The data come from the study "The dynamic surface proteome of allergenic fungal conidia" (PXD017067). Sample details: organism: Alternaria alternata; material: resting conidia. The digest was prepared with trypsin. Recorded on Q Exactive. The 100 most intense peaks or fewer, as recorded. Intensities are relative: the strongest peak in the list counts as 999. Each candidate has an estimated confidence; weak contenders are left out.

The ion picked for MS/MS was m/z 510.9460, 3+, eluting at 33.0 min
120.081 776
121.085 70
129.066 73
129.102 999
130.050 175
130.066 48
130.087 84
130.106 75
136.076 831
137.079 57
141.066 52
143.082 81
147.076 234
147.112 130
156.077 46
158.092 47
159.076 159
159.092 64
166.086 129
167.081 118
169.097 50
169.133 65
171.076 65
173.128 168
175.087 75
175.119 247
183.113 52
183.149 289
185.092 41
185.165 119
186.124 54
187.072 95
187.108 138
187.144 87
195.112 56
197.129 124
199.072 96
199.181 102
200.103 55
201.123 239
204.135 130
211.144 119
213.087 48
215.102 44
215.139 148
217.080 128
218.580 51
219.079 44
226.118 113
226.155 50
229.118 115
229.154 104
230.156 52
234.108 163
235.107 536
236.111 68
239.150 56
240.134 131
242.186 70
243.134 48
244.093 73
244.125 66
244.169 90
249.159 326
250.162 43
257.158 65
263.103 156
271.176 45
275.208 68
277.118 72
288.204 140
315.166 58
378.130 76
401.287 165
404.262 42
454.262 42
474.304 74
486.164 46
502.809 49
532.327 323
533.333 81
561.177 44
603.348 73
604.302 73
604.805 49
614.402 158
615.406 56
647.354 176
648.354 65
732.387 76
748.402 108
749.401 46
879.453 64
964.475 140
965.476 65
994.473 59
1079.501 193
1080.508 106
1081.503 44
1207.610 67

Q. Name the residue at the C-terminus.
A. Arginine (R).

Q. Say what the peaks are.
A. 175.119 y(1), 288.204 y(2), 401.287 y(3), 532.327 y(4), 647.354 y(5), 748.402 y(6), 964.475 y(8), 1079.501 y(9), 604.302 y(10) 2+, 211.144 b(2), 158.092 y(1)-NH3, 271.176 y(2)-NH3, 183.149 a(2), 533.333 y(4) iso1, 604.805 y(10) 2+ iso1, 648.354 y(5) iso1, 749.401 y(6) iso1, 965.476 y(8) iso1, 1080.508 y(9) iso1, 1081.503 y(9) iso2

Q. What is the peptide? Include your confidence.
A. IPLKDSETDMLLR
ID confidence: secure, 99%

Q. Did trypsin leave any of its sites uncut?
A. 1 skipped, after K4.

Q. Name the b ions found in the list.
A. b2.

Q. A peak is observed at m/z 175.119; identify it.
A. The ion y(1) gives the peak at m/z 175.119; it corresponds to the last residue (R), charge 1+.

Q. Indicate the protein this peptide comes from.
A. Nephrocystin 3-like N-terminal domain-containing protein (CC77DRAFT_972484, A0A177D8A3, Alternaria alternata), residues 864 to 876; it is shared, with other genes numbering 1.